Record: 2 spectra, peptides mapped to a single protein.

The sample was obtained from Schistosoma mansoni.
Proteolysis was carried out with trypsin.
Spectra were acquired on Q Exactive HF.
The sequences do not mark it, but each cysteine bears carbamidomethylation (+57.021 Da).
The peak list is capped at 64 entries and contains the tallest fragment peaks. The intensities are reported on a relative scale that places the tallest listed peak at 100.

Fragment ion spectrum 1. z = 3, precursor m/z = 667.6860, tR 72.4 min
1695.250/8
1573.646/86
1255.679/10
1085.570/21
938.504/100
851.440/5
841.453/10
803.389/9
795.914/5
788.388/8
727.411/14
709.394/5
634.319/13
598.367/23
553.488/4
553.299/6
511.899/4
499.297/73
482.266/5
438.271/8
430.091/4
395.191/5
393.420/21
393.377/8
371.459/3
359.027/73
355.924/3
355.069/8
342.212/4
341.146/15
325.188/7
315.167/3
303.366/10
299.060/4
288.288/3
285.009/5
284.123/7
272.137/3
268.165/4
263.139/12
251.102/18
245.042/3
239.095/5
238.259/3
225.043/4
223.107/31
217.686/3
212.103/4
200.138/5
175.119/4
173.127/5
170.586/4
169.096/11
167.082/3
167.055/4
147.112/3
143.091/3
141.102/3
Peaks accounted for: y1 +R (175.12), y4 +PLN (499.30), y5 +V (598.37), y6 +E (727.41), y7 +N (841.45), y8 +P (938.50), y9 +F (1085.57), y11 +GL (1255.68), b2 +SY (251.10), b8 (803.39), y2-NH3 (272.14), y4-NH3 (482.27), y6-H2O (709.39), a2 (223.11), PA-CO internal (141.10), PA internal (169.10), PN internal (212.10), PAV internal (268.17), DPA internal (284.12), PLN internal (325.19), PNE internal (341.15), PAVGL internal (438.27)
Call: SYIDPAVGLFPNEVPLNR [0.99]

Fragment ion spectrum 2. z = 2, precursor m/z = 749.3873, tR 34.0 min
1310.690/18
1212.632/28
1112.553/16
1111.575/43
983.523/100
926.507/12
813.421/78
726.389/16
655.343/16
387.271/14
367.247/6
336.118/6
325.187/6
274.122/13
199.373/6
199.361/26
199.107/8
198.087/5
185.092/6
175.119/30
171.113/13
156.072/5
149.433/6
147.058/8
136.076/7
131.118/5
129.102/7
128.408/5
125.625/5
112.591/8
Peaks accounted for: y1 +R (175.12), y3 +LV (387.27), y6 +SHD (726.39), y7 +S (813.42), y8 +L (926.51), y9 +G (983.52), y10 +Q (1111.58), y11 +T (1212.63), y12++ +P (655.34), GL internal (171.11), SP internal (185.09), PT internal (199.11)
Call: TSPTQGLSSHDLVR [0.99]

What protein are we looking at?
Calcium-transporting ATPase (A0A5K4FAG2).

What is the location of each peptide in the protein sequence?
TSPTQGLSSHDLVR (35-48), SYIDPAVGLFPNEVPLNR (682-699).

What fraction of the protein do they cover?
Coverage by residue: 32 of 1233 (3%).